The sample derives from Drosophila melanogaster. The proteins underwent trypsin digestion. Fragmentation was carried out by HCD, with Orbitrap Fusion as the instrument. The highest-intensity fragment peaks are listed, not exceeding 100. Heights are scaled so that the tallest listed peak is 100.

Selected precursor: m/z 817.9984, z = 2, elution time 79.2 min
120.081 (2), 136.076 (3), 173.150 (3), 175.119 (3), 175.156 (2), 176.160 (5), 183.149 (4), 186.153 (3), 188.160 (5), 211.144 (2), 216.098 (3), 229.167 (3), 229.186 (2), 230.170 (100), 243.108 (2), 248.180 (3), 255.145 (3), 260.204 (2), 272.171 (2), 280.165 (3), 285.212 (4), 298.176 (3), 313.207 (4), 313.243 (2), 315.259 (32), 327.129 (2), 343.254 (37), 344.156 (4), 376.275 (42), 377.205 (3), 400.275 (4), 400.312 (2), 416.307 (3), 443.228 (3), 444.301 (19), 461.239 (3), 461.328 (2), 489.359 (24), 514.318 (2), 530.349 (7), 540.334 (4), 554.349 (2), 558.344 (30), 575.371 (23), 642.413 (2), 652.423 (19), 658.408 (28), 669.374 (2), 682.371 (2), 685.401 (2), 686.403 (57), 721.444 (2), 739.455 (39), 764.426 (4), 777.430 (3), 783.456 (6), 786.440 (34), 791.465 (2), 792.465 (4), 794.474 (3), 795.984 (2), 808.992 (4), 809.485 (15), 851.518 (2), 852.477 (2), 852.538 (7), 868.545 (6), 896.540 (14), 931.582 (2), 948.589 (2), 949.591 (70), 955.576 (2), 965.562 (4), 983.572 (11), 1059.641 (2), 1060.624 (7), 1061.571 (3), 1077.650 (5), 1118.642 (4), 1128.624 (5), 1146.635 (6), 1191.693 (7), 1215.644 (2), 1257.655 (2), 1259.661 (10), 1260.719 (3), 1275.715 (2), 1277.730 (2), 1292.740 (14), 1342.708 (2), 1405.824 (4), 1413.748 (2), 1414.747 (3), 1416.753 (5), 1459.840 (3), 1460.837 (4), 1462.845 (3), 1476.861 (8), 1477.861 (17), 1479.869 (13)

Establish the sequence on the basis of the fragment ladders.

At charge 2+, a precursor m/z of 817.9984 gives a neutral mass of 1633.982 Da.

y series | from C-terminus | start H2O + H+ (19.018):
y1 376.275: +357.257 = K(+229.16)
y2 489.359: +113.084 = L/I
y3 652.423: +163.064 = Y
y4 739.455: +87.032 = S
y5 852.538: +113.083 = L/I
y6 949.591: +97.053 = P
y7 1077.650: +128.059 = Q
y8 1191.693: +114.043 = N
y9 1292.740: +101.047 = T
Interval from the last y ion to the full peptide (MH+): 342.25 = L/I with the terminal +229.16

Beginning at a proton (1.007), read the b ions from the N-terminus:
b1 343.254: +342.247 = L/I with the terminal +229.16
b2 444.301: +101.047 = T
b3 558.344: +114.043 = N
b4 686.403: +128.059 = Q
b5 783.456: +97.053 = P
b6 896.540: +113.084 = L/I
b7 983.572: +87.032 = S
b8 1146.635: +163.063 = Y
Spacing between the final b ion and MH+ minus water: 470.34 = a gap (could be K(+229.16) + L/I, in either order)

Match = [+229.1629]-ITNQPISYLK[+229.1629], mass (calc.) = 1633.981 Da. Telling L from I takes more than these masses.

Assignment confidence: 99%
Fragment matches: {"230.170": "whole tag", "949.591": "y6", "686.403": "b4", "376.275": "y1", "739.455": "y4", "343.254": "b1", "315.259": "a1", "558.344": "b3", "658.408": "a4", "489.359": "y2", "652.423": "y3", "444.301": "b2", "809.485": "prec-NH3++", "1292.740": "y9", "896.540": "b6", "983.572": "b7", "1191.693": "y8", "852.538": "y5", "1060.624": "y7-NH3", "530.349": "a3", "1146.635": "b8", "868.545": "a6", "783.456": "b5", "1128.624": "b8-H2O", "1077.650": "y7", "965.562": "b7-H2O", "344.156": "TNQ internal", "808.992": "prec-H2O++", "183.149": "PI-CO internal", "540.334": "b3-H2O", "1118.642": "a8", "298.176": "PIS internal", "461.239": "PISY internal", "416.307": "a2", "280.165": "PIS-H2O internal", "136.076": "imm. Y", "216.098": "TN internal", "931.582": "y6-H2O", "955.576": "a7", "1275.715": "y9-NH3", "1059.641": "y7-H2O", "721.444": "y4-H2O", "211.144": "PI internal", "243.108": "NQ internal", "669.374": "b4-NH3"}